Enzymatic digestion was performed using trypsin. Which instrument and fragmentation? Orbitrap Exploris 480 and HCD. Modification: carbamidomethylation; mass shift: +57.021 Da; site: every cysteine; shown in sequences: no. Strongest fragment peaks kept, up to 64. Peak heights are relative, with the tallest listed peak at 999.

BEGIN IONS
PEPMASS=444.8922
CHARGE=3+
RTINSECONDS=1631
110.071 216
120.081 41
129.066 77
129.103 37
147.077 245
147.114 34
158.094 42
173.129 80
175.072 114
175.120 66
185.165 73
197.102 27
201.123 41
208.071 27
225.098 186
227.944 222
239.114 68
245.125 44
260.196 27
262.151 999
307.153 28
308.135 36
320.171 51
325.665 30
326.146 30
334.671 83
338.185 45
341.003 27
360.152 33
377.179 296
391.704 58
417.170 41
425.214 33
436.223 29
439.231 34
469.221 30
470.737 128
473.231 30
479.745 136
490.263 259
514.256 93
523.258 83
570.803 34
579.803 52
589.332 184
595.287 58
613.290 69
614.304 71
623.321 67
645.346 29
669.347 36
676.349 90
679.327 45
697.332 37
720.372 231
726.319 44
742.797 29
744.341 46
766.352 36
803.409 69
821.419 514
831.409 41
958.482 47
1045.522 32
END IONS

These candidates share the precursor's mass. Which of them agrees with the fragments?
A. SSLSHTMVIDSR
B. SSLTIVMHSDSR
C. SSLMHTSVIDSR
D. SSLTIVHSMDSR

SSLSHTMVIDSR (A). Ion types: b and y; matched: 17 for A, 8 for B, 12 for C and 8 for D.

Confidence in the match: almost certain, 99%
Fragment matches:
110.071: imm(H)
147.077: a2
158.094: y1-NH3
173.129: int SL-CO
175.072: b2
175.120: y1
197.102: int SH-CO
201.123: int SL
225.098: int SH
239.114: int HT
245.125: y2-NH3
262.151: y2
307.153: b6++
308.135: int SHT-H2O
320.171: int LSH-H2O
326.146: int SHT
338.185: int LSH
360.152: y3-NH3
377.179: y3
425.214: int SLSH
439.231: int LSHT
469.221: int HTMV
470.737: y8-H2O++
473.231: y4-NH3
479.745: y8++
490.263: y4
514.256: y9-H2O++
523.258: y9++
570.803: y10-H2O++
579.803: y10++
589.332: y5
595.287: b6-H2O
613.290: b6
614.304: y11-H2O++
623.321: y11++
720.372: y6
726.319: b7-H2O
744.341: b7
803.409: y7-H2O
821.419: y7
958.482: y8
1045.522: y9